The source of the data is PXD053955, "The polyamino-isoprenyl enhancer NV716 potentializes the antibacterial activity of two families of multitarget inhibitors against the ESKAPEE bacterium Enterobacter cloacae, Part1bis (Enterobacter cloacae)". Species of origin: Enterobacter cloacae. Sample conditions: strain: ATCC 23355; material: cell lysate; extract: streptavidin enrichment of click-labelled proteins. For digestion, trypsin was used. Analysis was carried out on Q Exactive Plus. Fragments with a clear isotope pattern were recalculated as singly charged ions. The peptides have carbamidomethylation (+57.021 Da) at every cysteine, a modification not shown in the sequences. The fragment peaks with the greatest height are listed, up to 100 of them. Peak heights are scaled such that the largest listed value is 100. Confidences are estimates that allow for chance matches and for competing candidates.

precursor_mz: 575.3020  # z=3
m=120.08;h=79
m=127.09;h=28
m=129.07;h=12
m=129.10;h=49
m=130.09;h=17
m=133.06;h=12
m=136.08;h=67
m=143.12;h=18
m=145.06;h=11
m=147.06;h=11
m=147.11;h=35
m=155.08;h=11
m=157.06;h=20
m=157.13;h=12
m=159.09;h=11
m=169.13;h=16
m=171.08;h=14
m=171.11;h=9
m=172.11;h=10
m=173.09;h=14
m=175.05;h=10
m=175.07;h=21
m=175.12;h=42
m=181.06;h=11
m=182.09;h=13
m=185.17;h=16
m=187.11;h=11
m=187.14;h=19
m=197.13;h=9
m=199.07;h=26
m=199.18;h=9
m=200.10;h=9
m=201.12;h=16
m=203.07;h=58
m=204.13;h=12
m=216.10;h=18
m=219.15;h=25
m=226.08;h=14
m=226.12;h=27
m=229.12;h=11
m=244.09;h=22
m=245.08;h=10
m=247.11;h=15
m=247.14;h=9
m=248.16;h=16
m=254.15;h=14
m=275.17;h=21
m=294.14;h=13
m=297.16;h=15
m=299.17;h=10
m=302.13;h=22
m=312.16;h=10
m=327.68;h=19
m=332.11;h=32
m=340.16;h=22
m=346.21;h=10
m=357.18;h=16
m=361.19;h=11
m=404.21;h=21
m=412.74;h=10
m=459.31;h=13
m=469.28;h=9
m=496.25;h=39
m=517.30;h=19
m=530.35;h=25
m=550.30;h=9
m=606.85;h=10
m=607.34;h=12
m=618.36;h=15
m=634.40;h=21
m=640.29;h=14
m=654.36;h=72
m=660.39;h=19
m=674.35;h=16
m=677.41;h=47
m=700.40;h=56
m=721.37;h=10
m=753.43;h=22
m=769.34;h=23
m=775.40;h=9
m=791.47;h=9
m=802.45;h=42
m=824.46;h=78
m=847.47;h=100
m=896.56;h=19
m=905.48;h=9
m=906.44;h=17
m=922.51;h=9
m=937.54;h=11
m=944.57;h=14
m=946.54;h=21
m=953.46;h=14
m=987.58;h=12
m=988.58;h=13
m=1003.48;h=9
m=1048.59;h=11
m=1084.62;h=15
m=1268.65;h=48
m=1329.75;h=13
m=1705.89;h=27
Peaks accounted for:
| m/z | ion |
|---|---|
| 824.46 | y8 |
| 654.36 | y6 |
| 129.10 | y1-H2O |
| 1268.65 | y12 |
| 147.11 | y1 |
| 332.11 | int. SDE |
| 769.34 | b7-H2O |
| 302.13 | int. VSD |
| 753.43 | y7 |
| 244.09 | b2 |
| 275.17 | y3 |
| 404.21 | y4 |
| 517.30 | y5 |
| 327.68 | y6++ |
| 216.10 | a2 |
| 130.09 | y1-NH3 |
| 357.18 | b3 |
| 640.29 | b6-H2O |
| 953.46 | b9-H2O |
| 226.08 | b2-H2O |
| 204.13 | y2 |
| 187.11 | y2-NH3 |
| 1048.59 | y10-H2O |
| 937.54 | y9 |
| 412.74 | y8++ |
| 469.28 | y9++ |
Call: QDLVSDEIAVHIEAGK, firm
Modified residues: none; Formula: C74H122N20O27; Calculated monoisotopic mass: 1722.8788 Da; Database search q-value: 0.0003; From protein: Recombination-associated protein RdgC (rdgC, A0ABD0BTH9); Species: Enterobacter cloacae; Order not shown by the fragments: Q1-D2, S5-E7